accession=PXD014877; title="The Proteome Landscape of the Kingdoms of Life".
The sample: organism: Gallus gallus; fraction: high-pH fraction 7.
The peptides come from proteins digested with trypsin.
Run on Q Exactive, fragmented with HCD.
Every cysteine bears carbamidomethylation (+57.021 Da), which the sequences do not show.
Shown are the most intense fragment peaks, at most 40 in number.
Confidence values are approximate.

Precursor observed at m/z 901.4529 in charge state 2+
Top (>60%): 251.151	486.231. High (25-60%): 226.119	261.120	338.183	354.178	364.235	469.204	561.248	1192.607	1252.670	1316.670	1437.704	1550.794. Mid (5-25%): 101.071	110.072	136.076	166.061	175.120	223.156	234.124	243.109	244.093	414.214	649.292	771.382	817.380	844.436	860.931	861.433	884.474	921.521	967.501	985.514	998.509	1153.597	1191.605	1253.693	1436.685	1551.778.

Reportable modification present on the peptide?
Yes. The peptide carries the following: oxidation on M4.

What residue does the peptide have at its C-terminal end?
N, asparagine.

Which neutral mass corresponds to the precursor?
Taking the proton mass 1.00728 off the m/z and then multiplying by 2 gives 1800.891 Da.

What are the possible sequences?
YHLM(+15.99)PIITPAYPQQN 0.99

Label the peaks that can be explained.
101.071 imm. Q, 110.072 imm. H, 136.076 imm. Y, 223.156 int. HL-CO, 226.119 int. PQ, 243.109 y_2-H2O, 244.093 y_2-NH3, 251.151 int. HL, 261.120 y_2, 354.178 int. PQQ, 414.214 b_3, 469.204 y_4-NH3, 486.231 y_4, 561.248 b_4, 649.292 y_5, 771.382 b_6, 817.380 y_7, 884.474 b_7, 921.521 b_8-CH4SO, 967.501 b_8-H2O, 985.514 b_8, 1153.597 b_10, 1252.670 b_11-CH4SO, 1316.670 b_11

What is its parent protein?
Poly(A) polymerase alpha (PAPOLA, P51003, Homo sapiens), residues 310 to 324; the same sequence is also encoded elsewhere (other genes: 17).